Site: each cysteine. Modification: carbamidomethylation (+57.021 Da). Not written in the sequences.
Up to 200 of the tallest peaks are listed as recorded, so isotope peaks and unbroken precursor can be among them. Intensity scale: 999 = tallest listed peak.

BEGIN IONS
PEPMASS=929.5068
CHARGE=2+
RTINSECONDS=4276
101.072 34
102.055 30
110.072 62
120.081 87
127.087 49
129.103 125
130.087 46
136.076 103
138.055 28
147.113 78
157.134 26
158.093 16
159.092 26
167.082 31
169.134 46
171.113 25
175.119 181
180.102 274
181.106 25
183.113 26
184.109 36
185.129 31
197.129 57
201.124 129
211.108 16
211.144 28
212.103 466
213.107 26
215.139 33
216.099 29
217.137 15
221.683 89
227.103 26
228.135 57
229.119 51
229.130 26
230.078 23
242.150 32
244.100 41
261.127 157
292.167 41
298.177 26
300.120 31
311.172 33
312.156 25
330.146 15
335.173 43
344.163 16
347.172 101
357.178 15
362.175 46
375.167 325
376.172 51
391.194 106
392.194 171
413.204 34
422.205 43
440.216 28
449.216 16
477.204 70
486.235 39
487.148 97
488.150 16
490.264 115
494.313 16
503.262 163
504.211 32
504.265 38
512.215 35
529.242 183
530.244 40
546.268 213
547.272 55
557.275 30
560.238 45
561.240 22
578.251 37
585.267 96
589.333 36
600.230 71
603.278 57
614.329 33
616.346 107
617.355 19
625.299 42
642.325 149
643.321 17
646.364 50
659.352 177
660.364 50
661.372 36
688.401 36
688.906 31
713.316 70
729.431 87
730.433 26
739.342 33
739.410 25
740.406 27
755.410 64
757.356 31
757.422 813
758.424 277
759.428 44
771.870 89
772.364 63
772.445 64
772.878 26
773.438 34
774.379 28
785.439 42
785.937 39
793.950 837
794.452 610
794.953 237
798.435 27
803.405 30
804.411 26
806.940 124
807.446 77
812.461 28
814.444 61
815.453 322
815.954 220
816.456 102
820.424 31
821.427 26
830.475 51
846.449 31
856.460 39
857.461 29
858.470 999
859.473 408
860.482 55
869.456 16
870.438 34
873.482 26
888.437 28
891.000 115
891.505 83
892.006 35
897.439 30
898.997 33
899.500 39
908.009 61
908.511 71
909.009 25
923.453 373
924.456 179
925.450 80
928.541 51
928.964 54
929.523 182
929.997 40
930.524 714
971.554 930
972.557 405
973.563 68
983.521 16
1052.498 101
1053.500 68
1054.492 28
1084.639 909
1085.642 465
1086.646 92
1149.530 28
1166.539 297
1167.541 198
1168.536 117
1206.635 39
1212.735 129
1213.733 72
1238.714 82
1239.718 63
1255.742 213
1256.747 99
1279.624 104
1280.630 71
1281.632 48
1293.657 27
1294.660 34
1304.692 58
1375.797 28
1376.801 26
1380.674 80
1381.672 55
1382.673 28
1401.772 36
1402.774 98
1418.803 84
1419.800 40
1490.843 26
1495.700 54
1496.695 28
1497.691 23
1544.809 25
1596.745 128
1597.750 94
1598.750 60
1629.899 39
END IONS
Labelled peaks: 175.119: y1; 391.194: y3; 490.264: y4; 589.333: y5; 660.364: y6; 757.422: y7; 858.470: y8; 971.554: y9; 1084.639: y10; 1255.742: y11; 1418.803: y12; 1629.899: y14; 815.453: y14²⁺; 229.119: b2; 440.216: b4; 603.278: b5; 774.379: b6; 158.093: y1-NH3; 739.410: y7-H2O; 1238.714: y11-NH3; 1401.772: y12-NH3; 806.940: y14-NH3²⁺; 211.108: b2-H2O; 422.205: b4-H2O; 585.267: b5-H2O; 757.356: b6-NH3; 869.456: b7-H2O; 870.438: b7-NH3; 983.521: b8-NH3; 102.055: a1; 201.124: a2; 298.177: a3; 169.134: int. VP-CO; 171.113: int. AV; 184.109: int. PN-CO; 197.129: int. VP; 212.103: int. PN; 215.139: int. IT; 311.172: int. VPN; 335.173: int. YK[+43.0058]; 375.167: int. PNY; 449.216: int. NYK[+43.0058]; 546.268: int. PNYK[+43.0058]; 659.352: int. PNYK[+43.0058]L; 136.076: imm(Y); 213.107: int. PN M+1; 376.172: int. PNY M+1; 547.272: int. PNYK[+43.0058] M+1; 661.372: y6 M+1; 758.424: y7 M+1; 759.428: y7 M+2; 807.446: y14-NH3²⁺ M+1; 815.954: y14²⁺ M+1; 816.456: y14²⁺ M+2; 859.473: y8 M+1; 860.482: y8 M+2; 972.557: y9 M+1; 973.563: y9 M+2; 1085.642: y10 M+1; 1086.646: y10 M+2; 1239.718: y11-NH3 M+1; 1256.747: y11 M+1; 1419.800: y12 M+1
Putative peptide: EVPNYK[+43.0058]LITPAVVSER, 99%
Modified residues: carbamylation on K6 | Calculated monoisotopic mass: 1856.9996 Da | Explained intensity: 48% | From protein: Small ribosomal subunit protein eS25 (RPS25, P62851) | Location: 61-76 | Order not fixed by the main ion series: E1-V2, P3-N4, S14-E15

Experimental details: Derived from Homo sapiens. Sample conditions: material: bladder tissue; method: LC-MS/MS, Q Exactive HF. The sample was digested using trypsin. Fragmentation: HCD.